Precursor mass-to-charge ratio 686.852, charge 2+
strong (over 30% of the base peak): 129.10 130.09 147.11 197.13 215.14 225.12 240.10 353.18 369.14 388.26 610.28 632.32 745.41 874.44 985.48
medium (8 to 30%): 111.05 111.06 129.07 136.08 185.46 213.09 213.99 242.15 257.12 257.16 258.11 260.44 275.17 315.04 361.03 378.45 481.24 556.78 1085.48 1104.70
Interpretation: ELQQQ[Deamidated]IEDLQK
How sure: 99%
Modified residues: deamidation on Q5 | Chemical formula: C58H97N15O23 | Matched intensity: 65% | Backbone bonds with an ion: 6 of 10 | Source protein: Protein Hook homolog 1 (HOOK1, Q9UJC3) | Location: 519-529 | Organism: Homo sapiens | Measured neutral mass: 1371.689 Da
Fragment matches: 129.10 = y1-H2O | 130.09 = y1-NH3 | 147.11 = y1 | 215.14 = a2 | 225.12 = b2-H2O | 242.15 = internal LQ | 257.12 = internal QQ | 257.16 = y2-H2O | 258.11 = internal QQ[Deamidated] | 275.17 = y2 | 353.18 = b3-H2O | 388.26 = y3 | 481.24 = b4-H2O | 556.78 = y9-H2O++ | 610.28 = b5-H2O | 632.32 = y5 | 745.41 = y6 | 874.44 = y7 | 985.48 = y8-NH3

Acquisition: Source species: Homo sapiens. Proteins were digested with trypsin. Fragmentation by HCD.